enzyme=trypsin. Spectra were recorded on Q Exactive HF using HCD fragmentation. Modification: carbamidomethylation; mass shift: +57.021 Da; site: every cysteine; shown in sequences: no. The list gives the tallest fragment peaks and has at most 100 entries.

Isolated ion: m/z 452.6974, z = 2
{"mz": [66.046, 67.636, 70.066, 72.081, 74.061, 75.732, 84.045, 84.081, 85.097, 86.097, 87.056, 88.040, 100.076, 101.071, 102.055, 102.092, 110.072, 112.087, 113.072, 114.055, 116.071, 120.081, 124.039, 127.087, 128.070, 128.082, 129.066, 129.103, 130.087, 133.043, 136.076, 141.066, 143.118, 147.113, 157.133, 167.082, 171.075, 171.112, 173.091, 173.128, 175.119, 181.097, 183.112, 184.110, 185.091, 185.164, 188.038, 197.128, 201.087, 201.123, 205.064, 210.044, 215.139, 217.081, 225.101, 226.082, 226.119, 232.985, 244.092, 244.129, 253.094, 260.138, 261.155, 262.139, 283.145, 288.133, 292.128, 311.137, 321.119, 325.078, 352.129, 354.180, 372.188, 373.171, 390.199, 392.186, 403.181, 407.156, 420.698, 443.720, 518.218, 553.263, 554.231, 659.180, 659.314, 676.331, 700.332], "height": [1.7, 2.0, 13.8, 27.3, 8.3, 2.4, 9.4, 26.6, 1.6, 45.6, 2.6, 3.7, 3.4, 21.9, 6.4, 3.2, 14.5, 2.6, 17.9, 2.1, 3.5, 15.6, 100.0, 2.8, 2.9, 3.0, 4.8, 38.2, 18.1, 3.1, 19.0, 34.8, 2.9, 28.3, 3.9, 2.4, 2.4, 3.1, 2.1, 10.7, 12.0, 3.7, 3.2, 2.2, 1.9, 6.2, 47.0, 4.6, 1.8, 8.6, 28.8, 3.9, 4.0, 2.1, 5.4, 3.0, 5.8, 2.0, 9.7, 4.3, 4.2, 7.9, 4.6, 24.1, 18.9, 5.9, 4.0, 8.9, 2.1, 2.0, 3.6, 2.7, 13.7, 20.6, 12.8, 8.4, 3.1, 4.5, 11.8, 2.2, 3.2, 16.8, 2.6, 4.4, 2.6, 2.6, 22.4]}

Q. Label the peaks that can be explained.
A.
mz,ion
147.113,y1
262.139,y2
390.199,y3
553.263,y4
700.332,y5
205.064,b2
352.129,b3
129.103,y1-H2O
130.087,y1-NH3
244.129,y2-H2O
372.188,y3-H2O
373.171,y3-NH3
141.066,b2-CH4SO
288.133,b3-CH4SO
420.698,precursor-CH4SO^2
407.156,internal YQD
84.045,imm. Q-NH3
84.081,imm. K-NH3
88.040,imm. D
101.071,imm. Q
120.081,imm. F
136.076,imm. Y

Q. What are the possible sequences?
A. GM(ox)FYQDK - 99%

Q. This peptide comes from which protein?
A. NADH dehydrogenase [ubiquinone] 1 beta subcomplex subunit 10 (ndub-10, Q93831, Caenorhabditis elegans), residues 203 to 209.

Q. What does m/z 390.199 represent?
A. Assignment for m/z 390.199: y3, i.e. the last 3 residues (QDK), charge 1+.

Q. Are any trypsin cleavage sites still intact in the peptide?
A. Zero.